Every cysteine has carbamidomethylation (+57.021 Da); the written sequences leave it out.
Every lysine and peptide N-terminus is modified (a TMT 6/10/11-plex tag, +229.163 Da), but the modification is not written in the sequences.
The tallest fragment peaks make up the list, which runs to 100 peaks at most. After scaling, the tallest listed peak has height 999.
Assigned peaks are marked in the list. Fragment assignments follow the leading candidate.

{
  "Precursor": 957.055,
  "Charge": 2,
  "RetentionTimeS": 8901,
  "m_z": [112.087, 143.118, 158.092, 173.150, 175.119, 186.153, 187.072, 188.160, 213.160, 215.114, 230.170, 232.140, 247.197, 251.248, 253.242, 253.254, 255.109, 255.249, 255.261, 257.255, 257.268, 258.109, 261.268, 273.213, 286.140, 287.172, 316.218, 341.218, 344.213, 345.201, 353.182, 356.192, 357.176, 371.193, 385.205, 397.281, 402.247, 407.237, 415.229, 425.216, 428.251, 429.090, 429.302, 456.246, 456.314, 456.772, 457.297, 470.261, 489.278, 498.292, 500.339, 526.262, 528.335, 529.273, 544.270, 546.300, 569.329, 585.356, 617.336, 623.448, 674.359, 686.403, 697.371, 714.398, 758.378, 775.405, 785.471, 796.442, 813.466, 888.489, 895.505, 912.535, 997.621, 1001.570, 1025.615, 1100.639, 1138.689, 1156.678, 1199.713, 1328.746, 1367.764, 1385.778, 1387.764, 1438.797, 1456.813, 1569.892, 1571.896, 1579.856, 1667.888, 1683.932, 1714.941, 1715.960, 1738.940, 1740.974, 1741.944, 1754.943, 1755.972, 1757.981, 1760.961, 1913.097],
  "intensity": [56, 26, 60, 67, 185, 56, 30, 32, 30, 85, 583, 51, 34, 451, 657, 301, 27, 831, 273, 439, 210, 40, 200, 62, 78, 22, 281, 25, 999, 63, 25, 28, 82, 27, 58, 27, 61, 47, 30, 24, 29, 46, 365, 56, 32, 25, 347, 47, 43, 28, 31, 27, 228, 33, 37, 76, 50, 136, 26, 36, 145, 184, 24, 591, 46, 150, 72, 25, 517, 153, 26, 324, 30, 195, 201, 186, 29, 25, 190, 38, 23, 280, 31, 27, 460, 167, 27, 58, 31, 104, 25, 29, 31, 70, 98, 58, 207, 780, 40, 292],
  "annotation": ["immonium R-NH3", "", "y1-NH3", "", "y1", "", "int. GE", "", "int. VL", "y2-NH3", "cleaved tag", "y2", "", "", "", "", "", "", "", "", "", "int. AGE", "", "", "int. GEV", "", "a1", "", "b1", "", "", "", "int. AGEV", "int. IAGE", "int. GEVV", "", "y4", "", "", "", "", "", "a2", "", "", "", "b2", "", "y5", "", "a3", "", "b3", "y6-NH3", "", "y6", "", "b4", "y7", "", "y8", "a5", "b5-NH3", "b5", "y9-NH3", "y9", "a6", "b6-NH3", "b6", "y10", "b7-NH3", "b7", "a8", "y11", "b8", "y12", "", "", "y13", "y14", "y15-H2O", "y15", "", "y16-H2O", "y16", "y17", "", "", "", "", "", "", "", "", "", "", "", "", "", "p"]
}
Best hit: NIAGEVVLITGAGSGIGR
Certainty: 99%
Chemical formula: C80[13C]4H146N23[15N]O26
Monoisotopic mass: 1912.0945 Da
Share of listed intensity explained: 58%
Protein match: Short chain dehydrogenase/reductase family 16C, member 5a (A0A3Q2DGL0)
Location: 33-50
Taxon: Cyprinodon variegatus
Observed mass: 1912.095 Da
Residues whose order the peaks leave open: G15-I16

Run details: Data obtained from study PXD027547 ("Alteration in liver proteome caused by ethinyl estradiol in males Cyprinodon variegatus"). The sample derives from Cyprinodon variegatus. Recorded for this sample: run type: fraction series; material: liver; sex: male; TMT mix: 5 ethinyl estradiol 100 ng/L pools and 5 solvent control (DMSO) pools; time: 7 days exposure. Digestion was done with trypsin. The instrument was LTQ Orbitrap Elite.